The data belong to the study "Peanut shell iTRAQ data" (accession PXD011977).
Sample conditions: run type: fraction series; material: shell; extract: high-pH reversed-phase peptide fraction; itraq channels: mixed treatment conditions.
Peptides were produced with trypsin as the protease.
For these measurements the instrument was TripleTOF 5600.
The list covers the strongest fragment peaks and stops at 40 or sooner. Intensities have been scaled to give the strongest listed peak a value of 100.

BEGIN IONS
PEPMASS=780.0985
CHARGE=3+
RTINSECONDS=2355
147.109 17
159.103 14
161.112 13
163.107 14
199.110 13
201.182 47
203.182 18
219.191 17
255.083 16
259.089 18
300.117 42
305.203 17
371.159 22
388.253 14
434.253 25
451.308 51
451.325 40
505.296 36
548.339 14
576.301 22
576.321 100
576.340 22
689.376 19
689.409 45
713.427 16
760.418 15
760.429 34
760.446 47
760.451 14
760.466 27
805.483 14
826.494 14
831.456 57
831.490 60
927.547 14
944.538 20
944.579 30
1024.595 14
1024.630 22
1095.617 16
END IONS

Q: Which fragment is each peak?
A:
576.321	b3
831.490	b6
689.409	b4
300.117	internal-PSD
451.325	y1
505.296	b2
944.579	b7
434.253	b1
371.159	internal-PSDA
944.538	y16-NH3²⁺
689.376	y10-NH3²⁺
713.427	y3
1095.617	y7
1024.595	y6
760.451	b5
927.547	y5
548.339	a3
826.494	y4

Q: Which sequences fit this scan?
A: [iTRAQ8plex]-EAALAAIPSDAPTIFDK[iTRAQ8plex] (confidence 99%)

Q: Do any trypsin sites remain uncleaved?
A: There are none.